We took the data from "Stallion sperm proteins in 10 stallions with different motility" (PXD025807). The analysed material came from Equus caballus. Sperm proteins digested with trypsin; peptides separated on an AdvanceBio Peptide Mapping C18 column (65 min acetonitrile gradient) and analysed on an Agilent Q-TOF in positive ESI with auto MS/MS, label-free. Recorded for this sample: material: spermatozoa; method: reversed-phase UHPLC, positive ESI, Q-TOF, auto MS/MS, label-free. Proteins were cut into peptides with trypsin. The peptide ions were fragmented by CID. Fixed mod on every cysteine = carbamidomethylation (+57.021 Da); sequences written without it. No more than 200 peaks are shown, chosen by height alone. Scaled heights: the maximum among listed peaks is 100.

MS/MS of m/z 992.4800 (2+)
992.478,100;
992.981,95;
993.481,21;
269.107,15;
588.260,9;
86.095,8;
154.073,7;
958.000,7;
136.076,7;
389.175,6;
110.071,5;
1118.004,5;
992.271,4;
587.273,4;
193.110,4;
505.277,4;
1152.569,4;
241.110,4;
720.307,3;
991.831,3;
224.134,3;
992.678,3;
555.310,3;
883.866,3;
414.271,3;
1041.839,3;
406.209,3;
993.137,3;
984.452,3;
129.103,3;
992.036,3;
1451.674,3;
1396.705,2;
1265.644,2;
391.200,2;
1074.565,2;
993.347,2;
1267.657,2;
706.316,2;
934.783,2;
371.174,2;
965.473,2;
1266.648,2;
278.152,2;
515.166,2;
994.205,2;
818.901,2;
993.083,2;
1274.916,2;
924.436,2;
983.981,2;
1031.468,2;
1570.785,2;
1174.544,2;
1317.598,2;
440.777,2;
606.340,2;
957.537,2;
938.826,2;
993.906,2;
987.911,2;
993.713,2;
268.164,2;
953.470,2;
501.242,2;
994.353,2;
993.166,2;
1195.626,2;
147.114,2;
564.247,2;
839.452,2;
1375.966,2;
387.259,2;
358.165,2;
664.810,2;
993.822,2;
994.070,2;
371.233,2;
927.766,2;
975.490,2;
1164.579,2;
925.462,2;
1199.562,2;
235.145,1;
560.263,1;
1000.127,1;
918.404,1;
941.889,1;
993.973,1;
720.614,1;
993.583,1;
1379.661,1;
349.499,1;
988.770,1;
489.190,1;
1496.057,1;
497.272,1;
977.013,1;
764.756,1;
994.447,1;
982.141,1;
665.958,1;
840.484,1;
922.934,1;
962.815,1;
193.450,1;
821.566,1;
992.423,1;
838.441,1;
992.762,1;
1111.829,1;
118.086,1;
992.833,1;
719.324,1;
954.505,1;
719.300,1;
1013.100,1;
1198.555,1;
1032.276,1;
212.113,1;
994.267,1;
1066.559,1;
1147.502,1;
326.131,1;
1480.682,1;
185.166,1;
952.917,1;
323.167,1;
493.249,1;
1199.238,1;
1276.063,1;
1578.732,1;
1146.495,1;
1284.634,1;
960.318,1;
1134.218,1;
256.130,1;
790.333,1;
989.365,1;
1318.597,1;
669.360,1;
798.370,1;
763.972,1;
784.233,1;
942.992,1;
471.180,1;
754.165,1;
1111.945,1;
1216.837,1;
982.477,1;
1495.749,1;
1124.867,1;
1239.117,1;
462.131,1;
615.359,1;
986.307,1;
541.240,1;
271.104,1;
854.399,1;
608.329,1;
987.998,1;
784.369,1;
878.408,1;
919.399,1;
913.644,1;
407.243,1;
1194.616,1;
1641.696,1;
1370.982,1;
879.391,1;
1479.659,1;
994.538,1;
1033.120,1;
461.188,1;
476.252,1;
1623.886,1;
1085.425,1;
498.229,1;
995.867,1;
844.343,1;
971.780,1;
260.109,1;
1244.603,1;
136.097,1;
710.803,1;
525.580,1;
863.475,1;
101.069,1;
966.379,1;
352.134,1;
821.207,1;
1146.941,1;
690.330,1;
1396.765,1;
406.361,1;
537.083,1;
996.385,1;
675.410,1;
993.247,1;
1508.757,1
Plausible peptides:
* HMGYVMAQLDGLYVGAMK, 99%
Formula: C88H138N22O24S3
Mass error: +1.9 ppm
Explained intensity: 36%
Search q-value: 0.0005
Source protein: Phospholipase B-like (PLBD1, A0A9L0S1D6)
Position in protein: 162-179
Ion assignments: 147.11 (y1), 278.15 (y2), 406.21 (y4), 505.28 (y5), 838.44 (y8), 953.47 (y9), 1066.56 (y10), 1194.62 (y11), 1265.64 (y12), 1396.71 (y13), 1495.75 (y14), 269.11 (b2), 326.13 (b3), 489.19 (b4), 588.26 (b5), 719.30 (b6), 790.33 (b7), 918.40 (b8), 1031.47 (b9), 1146.50 (b10), 1479.66 (b13), 1578.73 (b14), 129.10 (y1-H2O), 1379.66 (y13-NH3), 690.33 (y13-NH3++), 471.18 (b4-H2O), 241.11 (a2), 560.26 (a5), 1451.67 (a13), 983.98 (precursor-NH3++), 992.48 (precursor++), 352.13 (MGY internal), 86.10 (Imm-L/I), 101.07 (Imm-Q), 110.07 (Imm-H), 136.08 (Imm-Y), 919.40 (b8 13C), 1147.50 (b10 13C), 1266.65 (y12 13C), 1267.66 (y12 13C2)